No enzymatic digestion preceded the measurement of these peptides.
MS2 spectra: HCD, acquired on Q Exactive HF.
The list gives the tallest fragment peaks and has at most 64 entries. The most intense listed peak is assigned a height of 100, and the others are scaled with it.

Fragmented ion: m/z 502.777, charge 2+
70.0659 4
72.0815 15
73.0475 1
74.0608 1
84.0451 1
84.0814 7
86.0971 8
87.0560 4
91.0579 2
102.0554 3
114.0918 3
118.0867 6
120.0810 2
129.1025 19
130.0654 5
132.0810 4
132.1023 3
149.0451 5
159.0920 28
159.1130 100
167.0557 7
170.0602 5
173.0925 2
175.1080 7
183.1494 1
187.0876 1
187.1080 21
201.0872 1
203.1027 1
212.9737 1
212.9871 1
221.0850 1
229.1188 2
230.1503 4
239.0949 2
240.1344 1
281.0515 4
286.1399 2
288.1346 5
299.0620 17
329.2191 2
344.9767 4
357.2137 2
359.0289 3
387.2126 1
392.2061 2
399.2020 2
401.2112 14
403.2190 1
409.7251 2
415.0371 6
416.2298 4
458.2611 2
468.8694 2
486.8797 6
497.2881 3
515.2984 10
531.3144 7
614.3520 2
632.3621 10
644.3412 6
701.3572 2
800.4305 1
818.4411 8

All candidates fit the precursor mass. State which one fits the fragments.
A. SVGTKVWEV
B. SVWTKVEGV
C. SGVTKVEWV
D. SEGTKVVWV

B: SVWTKVEGV. The counts of b and y ions that match are 4 for A, 8 for B, 1 for C and 1 for D.

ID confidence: confident
Assignments:
ion	m/z
a2	159.1130
imm(W)	159.0920
b2	187.1080
imm(V)	72.0815
y7-NH3(2+)	401.2112
y6	632.3621
VWTK internal	515.2984
y7	818.4411
y2	175.1080
y5	531.3144
imm(K-NH3)	84.0814
y1	118.0867
WT internal	288.1346
TK internal	230.1503
WTK internal	416.2298
imm(E)	102.0554
TKV internal	329.2191
KVE internal	357.2137
y3-H2O	286.1399
VE internal	229.1188
y7(2+)	409.7251
TKVE internal	458.2611
y6-H2O	614.3520
y7-H2O	800.4305
imm(T)	74.0608
imm(E-H2O)	84.0451
y4	403.2190